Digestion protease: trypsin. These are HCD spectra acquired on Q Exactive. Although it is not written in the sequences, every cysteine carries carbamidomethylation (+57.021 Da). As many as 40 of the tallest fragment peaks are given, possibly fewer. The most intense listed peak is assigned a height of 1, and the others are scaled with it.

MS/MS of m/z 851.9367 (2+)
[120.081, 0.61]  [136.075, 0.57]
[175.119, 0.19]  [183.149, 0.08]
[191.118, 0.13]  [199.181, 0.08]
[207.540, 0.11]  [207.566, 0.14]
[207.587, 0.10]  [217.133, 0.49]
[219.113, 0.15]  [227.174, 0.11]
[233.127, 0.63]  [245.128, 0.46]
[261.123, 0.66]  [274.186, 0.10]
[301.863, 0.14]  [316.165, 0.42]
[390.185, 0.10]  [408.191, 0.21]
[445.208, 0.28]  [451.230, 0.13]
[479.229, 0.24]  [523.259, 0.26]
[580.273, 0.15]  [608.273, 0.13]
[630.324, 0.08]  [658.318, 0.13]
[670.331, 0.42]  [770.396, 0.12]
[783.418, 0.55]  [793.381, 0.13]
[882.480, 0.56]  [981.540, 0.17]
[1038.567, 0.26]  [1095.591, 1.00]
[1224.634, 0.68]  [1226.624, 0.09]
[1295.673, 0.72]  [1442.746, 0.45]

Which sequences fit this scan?
YPFAEGGVVLFGQYR (prob. 0.99)

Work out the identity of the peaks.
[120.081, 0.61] [imm F]  [136.075, 0.57] [imm Y]
[175.119, 0.19] [y1]  [183.149, 0.08] [?]
[191.118, 0.13] [int. FA-CO]  [199.181, 0.08] [?]
[207.540, 0.11] [?]  [207.566, 0.14] [?]
[207.587, 0.10] [?]  [217.133, 0.49] [int. PF-CO]
[219.113, 0.15] [int. FA]  [227.174, 0.11] [?]
[233.127, 0.63] [a2]  [245.128, 0.46] [int. PF]
[261.123, 0.66] [b2]  [274.186, 0.10] [?]
[301.863, 0.14] [?]  [316.165, 0.42] [int. PFA]
[390.185, 0.10] [b3-H2O]  [408.191, 0.21] [b3]
[445.208, 0.28] [int. PFAE]  [451.230, 0.13] [?]
[479.229, 0.24] [b4]  [523.259, 0.26] [y4]
[580.273, 0.15] [a5]  [608.273, 0.13] [b5]
[630.324, 0.08] [?]  [658.318, 0.13] [?]
[670.331, 0.42] [y5]  [770.396, 0.12] [y14^2+]
[783.418, 0.55] [y6]  [793.381, 0.13] [?]
[882.480, 0.56] [y7]  [981.540, 0.17] [y8]
[1038.567, 0.26] [y9]  [1095.591, 1.00] [y10]
[1224.634, 0.68] [y11]  [1226.624, 0.09] [?]
[1295.673, 0.72] [y12]  [1442.746, 0.45] [y13]

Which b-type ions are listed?
b2, b3, b4 and b5.

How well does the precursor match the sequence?
With a calculated m/z of 851.9330, the error comes to +4.3 ppm.

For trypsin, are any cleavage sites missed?
Count: 0.

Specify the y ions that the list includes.
y1, y4, y5, y6, y7, y8, y9, y10, y11, y12, y13 and y14.